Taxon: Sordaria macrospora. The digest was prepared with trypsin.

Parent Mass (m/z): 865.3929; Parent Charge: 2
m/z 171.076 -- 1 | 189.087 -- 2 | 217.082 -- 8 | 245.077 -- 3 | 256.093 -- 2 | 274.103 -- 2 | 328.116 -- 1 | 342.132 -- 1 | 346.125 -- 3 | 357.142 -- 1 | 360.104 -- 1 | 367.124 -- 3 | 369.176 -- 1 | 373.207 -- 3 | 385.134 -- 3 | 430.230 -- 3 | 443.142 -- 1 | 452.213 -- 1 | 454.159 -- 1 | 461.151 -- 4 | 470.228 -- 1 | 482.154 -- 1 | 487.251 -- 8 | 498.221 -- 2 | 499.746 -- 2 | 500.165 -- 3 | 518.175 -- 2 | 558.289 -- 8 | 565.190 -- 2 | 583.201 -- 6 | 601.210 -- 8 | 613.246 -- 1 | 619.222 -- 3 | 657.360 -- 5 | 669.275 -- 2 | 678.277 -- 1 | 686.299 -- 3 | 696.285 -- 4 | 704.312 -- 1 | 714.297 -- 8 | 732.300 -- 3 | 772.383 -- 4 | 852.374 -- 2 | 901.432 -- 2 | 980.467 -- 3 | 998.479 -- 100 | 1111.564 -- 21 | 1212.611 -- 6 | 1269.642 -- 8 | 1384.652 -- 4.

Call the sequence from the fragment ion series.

The precursor appears at m/z 865.3929 with charge 2+; its neutral mass is 1728.771 Da.

y ladder, starting at 19.018 for water plus a proton, read from the C-terminus:
y ion 373.207: +354.189 = an unread stretch
y ion 430.230: +57.023 = G
y ion 487.251: +57.021 = G
y ion 558.289: +71.038 = A
y ion 657.360: +99.071 = V
y ion 772.383: +115.023 = D
y ion 901.432: +129.049 = E
y ion 998.479: +97.047 = P
y ion 1111.564: +113.085 = L/I
y ion 1212.611: +101.047 = T
y ion 1269.642: +57.031 = G
y ion 1384.652: +115.010 = D
Intact peptide (MH+) less the final y ion: 345.13 = an unread stretch

From a start of one proton (1.007), the b ions read from the N-terminal end:
b2 217.082: +216.075 = a mass that would fit D + T, or E + S
b3 346.125: +129.043 = E
b4 461.151: +115.026 = D
b5 518.175: +57.024 = G
b6 619.222: +101.047 = T
b7 732.300: +113.078 = L/I

Partial sequence: [216.075]EDGTLPEDVAGG[354.189]. Mass does not tell L from I, so L stands for either.

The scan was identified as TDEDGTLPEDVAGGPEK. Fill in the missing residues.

TD weighs 216.075, for the gap of 216.075.
PEK weighs 354.190, for the gap of 354.189.
Peptide mass: 1728.769 Da (calculated).

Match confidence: 99%
Labelled peaks:
189.087: a2
217.082: b2
245.077: internal DE
256.093: internal DGT-18
274.103: internal DGT
328.116: b3-18
342.132: internal PED
346.125: b3
360.104: internal DED
373.207: y3
430.230: y4
443.142: b4-18
461.151: b4
470.228: y5-17
487.251: y5
499.746: y10^2
500.165: b5-18
518.175: b5
558.289: y6
601.210: b6-18
619.222: b6
657.360: y7
704.312: a7
714.297: b7-18
732.300: b7
772.383: y8
901.432: y9
980.467: y10-18
998.479: y10
1111.564: y11
1212.611: y12
1269.642: y13
1384.652: y14